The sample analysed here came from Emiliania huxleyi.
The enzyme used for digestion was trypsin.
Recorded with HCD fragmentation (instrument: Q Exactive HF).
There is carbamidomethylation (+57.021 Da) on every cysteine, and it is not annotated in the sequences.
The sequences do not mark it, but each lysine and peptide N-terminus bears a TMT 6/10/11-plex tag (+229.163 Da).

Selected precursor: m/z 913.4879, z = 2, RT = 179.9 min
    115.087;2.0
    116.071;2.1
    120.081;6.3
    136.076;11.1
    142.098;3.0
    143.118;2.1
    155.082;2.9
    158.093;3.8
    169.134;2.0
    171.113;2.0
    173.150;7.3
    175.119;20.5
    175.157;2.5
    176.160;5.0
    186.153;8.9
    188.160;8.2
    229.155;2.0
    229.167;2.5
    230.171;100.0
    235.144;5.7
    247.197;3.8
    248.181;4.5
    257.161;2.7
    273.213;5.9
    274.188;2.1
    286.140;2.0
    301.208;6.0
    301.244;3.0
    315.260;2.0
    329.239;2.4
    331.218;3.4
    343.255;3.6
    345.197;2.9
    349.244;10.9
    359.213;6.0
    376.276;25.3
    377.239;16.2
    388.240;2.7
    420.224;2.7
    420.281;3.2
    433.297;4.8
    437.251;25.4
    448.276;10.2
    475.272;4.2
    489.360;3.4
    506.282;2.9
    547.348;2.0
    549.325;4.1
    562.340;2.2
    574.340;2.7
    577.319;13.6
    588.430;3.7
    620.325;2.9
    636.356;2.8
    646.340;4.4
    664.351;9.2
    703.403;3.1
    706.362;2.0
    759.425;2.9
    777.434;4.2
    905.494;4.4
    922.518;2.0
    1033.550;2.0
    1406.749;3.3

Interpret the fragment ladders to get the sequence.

The precursor at m/z 913.4879 with charge 2+ has a neutral mass of 1824.961 Da.

y ions, from the C-terminus, starting at water plus a proton (19.018):
y1 175.119: +156.101 = R
y2 274.188: +99.069 = V
y3 437.251: +163.063 = Y
Step from the last y ion to MH+: 1388.72 = unidentified residues

Reading from the N-terminal end, the b series starts at a proton (1.007):
b1 377.239: +376.232 = F with the terminal +229.16
b2 448.276: +71.037 = A
b3 577.319: +129.043 = E
b4 664.351: +87.032 = S
b5 777.434: +113.083 = L/I
b6 905.494: +128.060 = Q
b7 1033.550: +128.056 = Q

Between the cleavages of b 1033.550 and y 437.251, by the precursor mass: 356.17 = unidentified residues

From these steps alone: FAESLQQ{356.17}YVR. Mass does not tell L from I, so L stands for either.

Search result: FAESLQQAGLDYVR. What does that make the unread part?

356.17 Da is AGLD, whose residues add up to 356.170.
Peptide mass: 1824.957 Da (calculated).

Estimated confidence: 0.99
What each peak is: {"immonium F": 120.081, "immonium Y": 136.076, "y1-NH3": 158.093, "y1": 175.119, "whole tag": 230.171, "y2-NH3": 257.161, "y2": 274.188, "int. GLD": 286.140, "a1": 349.244, "b1": 377.239, "y3-NH3": 420.224, "a2": 420.281, "y3": 437.251, "b2": 448.276, "a3": 549.325, "b3": 577.319, "a4": 636.356, "b4-H2O": 646.340, "b4": 664.351, "b5-H2O": 759.425, "b5": 777.434, "b6": 905.494, "b7": 1033.550}